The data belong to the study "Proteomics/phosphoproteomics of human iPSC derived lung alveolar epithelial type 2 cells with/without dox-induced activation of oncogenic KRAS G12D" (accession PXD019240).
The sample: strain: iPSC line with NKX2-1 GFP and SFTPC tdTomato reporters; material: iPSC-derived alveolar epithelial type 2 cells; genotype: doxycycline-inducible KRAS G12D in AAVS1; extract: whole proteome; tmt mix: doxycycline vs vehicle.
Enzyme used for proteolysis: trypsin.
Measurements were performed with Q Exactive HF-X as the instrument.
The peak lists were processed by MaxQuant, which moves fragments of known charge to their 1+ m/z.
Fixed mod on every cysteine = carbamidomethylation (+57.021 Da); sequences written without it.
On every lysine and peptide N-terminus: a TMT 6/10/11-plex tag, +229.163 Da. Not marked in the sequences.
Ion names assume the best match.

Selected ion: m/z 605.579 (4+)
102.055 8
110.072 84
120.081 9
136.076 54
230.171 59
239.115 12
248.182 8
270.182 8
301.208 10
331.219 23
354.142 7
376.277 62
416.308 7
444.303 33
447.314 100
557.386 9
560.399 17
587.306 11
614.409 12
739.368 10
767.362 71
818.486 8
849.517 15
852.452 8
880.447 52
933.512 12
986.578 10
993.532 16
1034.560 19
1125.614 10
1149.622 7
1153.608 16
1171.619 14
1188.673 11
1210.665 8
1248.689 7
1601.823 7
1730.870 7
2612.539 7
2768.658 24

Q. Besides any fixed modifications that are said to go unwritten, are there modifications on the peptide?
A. No.

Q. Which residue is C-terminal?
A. Residue: lysine (K).

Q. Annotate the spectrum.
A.
y1 +K 376.277
y2 +A 447.314
y3 +I 560.399
y5 +EE 818.486
y6 +D 933.512
y7 +T 1034.560
y8 +H 1171.619
b1 +A 301.208
b5 767.362
b6 +L 880.447
b7 +I 993.532
b9 +VG 1149.622
b10 +V 1248.689
b13 +HTD 1601.823
b14 +E 1730.870
y8-H2O 1153.608
a5 739.368
a6 852.452
int. HT 239.115
int. IVG 270.182
int. HTD 354.142
immonium E 102.055
immonium H 110.072
immonium Y 136.076
tag ion 230.171

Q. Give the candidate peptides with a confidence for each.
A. AMGDYLIVGVHTDEEIAK 99%

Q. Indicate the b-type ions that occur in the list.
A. b1, b5, b6, b7, b9, b10, b13 and b14.

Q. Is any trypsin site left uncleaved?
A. Zero missed sites.